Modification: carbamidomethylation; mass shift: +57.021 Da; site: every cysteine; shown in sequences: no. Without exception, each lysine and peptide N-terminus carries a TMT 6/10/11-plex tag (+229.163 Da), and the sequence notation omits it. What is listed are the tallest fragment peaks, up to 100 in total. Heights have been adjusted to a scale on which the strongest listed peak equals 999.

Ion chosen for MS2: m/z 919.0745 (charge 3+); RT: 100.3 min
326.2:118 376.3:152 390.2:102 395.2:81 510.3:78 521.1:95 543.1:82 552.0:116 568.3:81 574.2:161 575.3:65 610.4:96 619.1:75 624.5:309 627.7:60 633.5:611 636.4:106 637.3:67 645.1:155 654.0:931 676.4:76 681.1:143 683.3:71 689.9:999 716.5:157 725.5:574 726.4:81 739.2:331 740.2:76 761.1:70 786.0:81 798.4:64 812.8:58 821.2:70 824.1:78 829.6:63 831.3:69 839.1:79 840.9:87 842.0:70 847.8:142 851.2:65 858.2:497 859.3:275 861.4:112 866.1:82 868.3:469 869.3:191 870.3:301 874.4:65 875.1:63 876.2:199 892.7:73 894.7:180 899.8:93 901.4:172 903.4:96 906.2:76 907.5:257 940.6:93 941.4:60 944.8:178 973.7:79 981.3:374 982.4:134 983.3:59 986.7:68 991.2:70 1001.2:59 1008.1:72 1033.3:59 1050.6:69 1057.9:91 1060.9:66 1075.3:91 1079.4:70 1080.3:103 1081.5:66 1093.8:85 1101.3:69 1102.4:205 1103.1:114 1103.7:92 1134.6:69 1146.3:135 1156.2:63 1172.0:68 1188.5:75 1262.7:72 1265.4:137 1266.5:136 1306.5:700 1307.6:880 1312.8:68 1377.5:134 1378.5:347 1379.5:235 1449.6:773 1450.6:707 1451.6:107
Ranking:
1) T[Phospho]FCGTPEYLAPEVLEDNDYGR: 60%
2) TFCGT[Phospho]PEYLAPEVLEDNDYGR: 40%
Observed mass: 2754.202 Da
Explained peaks, taking the likeliest candidate: {"395.2": "y3", "510.3": "y4", "654.0": "y11++", "676.4": "b10-H3PO4++", "725.5": "b10++", "739.2": "y6", "740.2": "y6 13C", "839.1": "b13-H3PO4++", "858.2": "b5-H2O", "859.3": "b5-H2O 13C", "868.3": "y7", "869.3": "y7 13C", "876.2": "b5", "940.6": "y16++", "944.8": "b14++", "981.3": "y8", "982.4": "y8 13C", "1080.3": "y9", "1102.4": "b7", "1172.0": "b18-H2O++", "1265.4": "b8", "1266.5": "b8 13C", "1306.5": "y11", "1377.5": "y12", "1378.5": "b9", "1379.5": "b9 13C", "1449.6": "b10", "1450.6": "b10 13C"}

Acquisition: The sample is from Homo sapiens. Conditions of this sample: strain: HEK293T; material: cells; extract: phosphopeptide enrichment (Fe-NTA); fraction: 3. Protein cleavage by trypsin. Acquired on Orbitrap Fusion Lumos with CID. Fragment tolerance: 0.5 m/z.